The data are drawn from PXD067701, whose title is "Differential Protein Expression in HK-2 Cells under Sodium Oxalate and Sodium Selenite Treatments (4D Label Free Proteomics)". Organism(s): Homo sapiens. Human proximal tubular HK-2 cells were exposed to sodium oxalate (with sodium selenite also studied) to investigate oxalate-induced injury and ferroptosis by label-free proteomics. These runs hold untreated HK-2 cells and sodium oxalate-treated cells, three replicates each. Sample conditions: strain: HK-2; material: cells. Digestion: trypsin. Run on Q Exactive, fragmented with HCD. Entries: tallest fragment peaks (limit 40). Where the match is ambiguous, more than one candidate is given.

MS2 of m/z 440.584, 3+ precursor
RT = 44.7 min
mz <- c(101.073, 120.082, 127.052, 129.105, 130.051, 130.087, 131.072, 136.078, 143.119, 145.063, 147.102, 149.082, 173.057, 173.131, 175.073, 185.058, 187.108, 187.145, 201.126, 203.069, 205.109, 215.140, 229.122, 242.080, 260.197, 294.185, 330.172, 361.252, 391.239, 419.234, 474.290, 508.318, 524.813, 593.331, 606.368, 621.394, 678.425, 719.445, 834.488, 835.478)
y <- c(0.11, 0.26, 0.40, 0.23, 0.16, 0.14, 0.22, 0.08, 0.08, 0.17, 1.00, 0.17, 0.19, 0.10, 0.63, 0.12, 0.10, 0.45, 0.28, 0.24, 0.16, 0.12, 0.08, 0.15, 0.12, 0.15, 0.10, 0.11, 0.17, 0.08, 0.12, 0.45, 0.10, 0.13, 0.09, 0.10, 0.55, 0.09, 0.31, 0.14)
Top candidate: LSGDEVLSPKFK
Reliability: 90%
Elemental formula: C60H98N14O19
Calculated mass: 1318.7133 Da
Matched intensity: 16%
Backbone bonds with an ion: 4 of 11
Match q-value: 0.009
Taxon: Homo sapiens
Peak annotations: y2 294.185; y5 606.368; y8^2 474.290; b2 201.126; y1-H2O 129.105; y1-NH3 130.087; a2 173.131; immonium F 120.082